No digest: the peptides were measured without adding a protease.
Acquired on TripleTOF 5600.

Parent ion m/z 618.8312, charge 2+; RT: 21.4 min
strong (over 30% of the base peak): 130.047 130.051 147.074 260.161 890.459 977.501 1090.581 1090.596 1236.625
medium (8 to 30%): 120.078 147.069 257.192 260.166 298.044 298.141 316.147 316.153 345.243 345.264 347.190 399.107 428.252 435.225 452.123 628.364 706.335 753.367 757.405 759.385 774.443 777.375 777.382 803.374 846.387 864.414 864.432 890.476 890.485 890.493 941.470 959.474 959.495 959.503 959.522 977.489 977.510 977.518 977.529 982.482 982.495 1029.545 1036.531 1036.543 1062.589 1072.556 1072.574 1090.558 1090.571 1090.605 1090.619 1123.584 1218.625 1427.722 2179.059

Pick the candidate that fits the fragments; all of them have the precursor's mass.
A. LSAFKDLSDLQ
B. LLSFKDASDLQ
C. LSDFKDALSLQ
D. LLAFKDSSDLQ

Option C: LSDFKDALSLQ. The matched b and y ions number 6 for A, 5 for B, 12 for C and 5 for D.

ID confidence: 99%
Peaks accounted for:
mz,ion
147.074,y1
260.161,y2
347.190,y3
774.443,y7
1036.531,y9
1123.584,y10
316.153,b3
706.335,b6
777.375,b7
890.459,b8
977.489,b9
1090.581,b10
130.051,y1-NH3
757.405,y7-NH3
298.141,b3-H2O
759.385,b7-H2O
959.474,b9-H2O
1072.574,b10-H2O
1062.589,a10
428.252,internal-KDAL
120.078,immonium F